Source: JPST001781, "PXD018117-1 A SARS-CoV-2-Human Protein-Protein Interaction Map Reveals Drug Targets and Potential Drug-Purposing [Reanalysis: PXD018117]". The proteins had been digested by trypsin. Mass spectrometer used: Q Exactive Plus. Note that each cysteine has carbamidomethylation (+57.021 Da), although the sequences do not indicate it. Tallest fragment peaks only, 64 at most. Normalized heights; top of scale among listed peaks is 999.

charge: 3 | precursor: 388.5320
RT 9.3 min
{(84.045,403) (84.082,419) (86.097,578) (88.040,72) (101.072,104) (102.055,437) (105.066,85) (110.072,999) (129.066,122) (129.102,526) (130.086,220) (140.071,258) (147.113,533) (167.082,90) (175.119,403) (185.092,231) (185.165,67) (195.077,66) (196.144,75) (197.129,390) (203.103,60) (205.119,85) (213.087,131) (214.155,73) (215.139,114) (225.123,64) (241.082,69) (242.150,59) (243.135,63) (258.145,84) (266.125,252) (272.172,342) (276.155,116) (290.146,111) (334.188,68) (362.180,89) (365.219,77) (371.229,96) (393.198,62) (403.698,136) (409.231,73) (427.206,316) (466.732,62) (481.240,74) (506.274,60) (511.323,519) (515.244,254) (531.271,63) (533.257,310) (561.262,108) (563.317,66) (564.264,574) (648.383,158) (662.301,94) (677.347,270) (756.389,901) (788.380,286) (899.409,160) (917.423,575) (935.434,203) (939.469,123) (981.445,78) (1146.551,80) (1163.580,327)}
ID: [Gln->pyro-Glu]-QLHQQHHPR
Match confidence: tentative, 55%
Close rivals: nothing close
Precursor neutral mass: 1162.574 Da
Assigned peaks: y1 (175.119) | y2 (272.172) | y3 (409.231) | y3++ (205.119) | y7 (939.469) | b2 (225.123) | b3 (362.180) | y6-NH3++ (393.198) | a1 (84.045) | a2 (197.129) | a3 (334.188) | prec (1163.580) | imm L/I (86.097) | imm Q (101.072) | imm H (110.072)